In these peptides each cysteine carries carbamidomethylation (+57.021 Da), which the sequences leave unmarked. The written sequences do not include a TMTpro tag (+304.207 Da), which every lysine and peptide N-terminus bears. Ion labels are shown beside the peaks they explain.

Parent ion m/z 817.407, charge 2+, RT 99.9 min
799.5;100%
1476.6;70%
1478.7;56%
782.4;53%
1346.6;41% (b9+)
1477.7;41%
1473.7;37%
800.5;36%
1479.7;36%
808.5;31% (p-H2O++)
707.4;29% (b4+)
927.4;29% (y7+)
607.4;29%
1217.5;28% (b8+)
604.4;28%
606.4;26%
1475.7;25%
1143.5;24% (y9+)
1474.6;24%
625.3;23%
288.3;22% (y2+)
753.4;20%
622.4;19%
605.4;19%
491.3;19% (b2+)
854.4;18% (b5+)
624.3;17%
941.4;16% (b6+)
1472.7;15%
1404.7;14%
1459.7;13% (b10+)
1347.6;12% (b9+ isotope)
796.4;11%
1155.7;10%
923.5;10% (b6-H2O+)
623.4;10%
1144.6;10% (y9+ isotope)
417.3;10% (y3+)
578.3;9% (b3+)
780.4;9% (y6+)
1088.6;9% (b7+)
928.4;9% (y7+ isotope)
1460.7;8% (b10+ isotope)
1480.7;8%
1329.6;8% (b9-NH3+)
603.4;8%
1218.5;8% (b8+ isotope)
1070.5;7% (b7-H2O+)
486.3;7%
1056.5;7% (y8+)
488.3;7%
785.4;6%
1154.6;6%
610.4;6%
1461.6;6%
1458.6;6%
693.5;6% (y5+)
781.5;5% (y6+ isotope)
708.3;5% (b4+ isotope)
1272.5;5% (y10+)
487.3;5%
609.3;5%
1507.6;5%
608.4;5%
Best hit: GESEFSFEELR
Confidence: 0.99
Competing matches: none in contention
Mods: only the fixed ones
Calculated monoisotopic mass: 1632.7956 Da
Share of listed intensity explained: 34%
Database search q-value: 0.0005
Measured neutral mass: 1632.799 Da

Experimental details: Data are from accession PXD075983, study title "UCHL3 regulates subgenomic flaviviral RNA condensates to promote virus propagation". The sample was obtained from Homo sapiens. The sample: strain: HEK293; material: streptavidin pulldown of cell lysate; extract: biotinylated proteins (BASU proximity labelling, streptavidin enrichment); mixed conditions: ZIKV sfRNA-BoxB or control RNA motif, Zika virus or mock infection. Protease for the digest: trypsin. Instrument: Q Exactive HF (fragmentation by CID). Expect fragment mass errors of up to 0.5 m/z.